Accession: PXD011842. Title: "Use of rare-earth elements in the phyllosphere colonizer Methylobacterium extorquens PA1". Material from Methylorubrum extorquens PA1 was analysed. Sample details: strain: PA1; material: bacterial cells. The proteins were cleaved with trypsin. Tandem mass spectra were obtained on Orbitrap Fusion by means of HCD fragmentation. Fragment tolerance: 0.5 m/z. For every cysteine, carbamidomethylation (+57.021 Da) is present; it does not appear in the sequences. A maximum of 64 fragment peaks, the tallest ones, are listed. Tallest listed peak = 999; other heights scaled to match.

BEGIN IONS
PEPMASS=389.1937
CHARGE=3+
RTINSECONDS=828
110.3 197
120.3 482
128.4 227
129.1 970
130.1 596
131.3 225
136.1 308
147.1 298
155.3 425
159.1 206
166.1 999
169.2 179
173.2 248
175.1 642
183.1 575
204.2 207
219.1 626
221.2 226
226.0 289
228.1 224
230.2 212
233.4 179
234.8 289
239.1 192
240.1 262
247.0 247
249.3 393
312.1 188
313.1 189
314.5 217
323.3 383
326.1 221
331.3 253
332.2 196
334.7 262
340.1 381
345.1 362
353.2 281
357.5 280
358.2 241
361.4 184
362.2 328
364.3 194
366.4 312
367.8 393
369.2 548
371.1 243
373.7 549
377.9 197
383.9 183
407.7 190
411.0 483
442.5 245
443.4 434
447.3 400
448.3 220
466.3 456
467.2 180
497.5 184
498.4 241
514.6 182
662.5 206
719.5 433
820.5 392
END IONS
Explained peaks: 147.1 y1, 204.2 y2, 362.2 y4, 662.5 y6, 719.5 y7, 820.5 y8, 411.0 y8++, 447.3 b4, 129.1 y1-H2O, 219.1 a2, 136.1 imm. Y
Call: VM(ox)VTGYHGTGK, very high, 98%
Molecular formula: C50H80N14O16S; Precursor mass error: -0.4 ppm; Share of listed intensity explained: 22%; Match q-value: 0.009; From protein: Cobaltochelatase subunit CobS (cobS, A0A1S1NV46); Taxon: Methylorubrum extorquens; Precursor neutral mass: 1164.559 Da